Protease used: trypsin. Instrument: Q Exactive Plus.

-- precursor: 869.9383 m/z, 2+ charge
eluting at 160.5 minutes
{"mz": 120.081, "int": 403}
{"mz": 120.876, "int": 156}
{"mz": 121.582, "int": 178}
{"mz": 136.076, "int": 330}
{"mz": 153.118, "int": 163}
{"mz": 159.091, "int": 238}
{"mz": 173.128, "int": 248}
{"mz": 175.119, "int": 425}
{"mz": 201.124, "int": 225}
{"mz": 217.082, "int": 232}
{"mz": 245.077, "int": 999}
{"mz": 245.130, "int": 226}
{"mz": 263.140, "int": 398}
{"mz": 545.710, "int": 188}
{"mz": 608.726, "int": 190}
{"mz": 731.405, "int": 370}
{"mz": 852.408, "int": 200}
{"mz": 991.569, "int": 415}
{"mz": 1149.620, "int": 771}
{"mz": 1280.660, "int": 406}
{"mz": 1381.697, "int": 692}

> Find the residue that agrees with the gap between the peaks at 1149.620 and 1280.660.
A difference of 131.040 is observed; it matches methionine (M), residue mass 131.040.

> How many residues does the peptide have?
A total of 15 residues.

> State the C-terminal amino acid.
R (arginine).

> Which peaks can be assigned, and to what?
175.119 = y1, 731.405 = y6, 991.569 = y8, 1149.620 = y10, 1280.660 = y11, 1381.697 = y12, 245.077 = b2, 217.082 = a2, 173.128 = int. TV-CO, 201.124 = int. TV, 120.081 = F immonium

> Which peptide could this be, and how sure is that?
DELTMSAFLTVQLDR
P(correct): 99%

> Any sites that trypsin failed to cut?
None.

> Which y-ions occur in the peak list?
y1, y6, y8, y10, y11 and y12.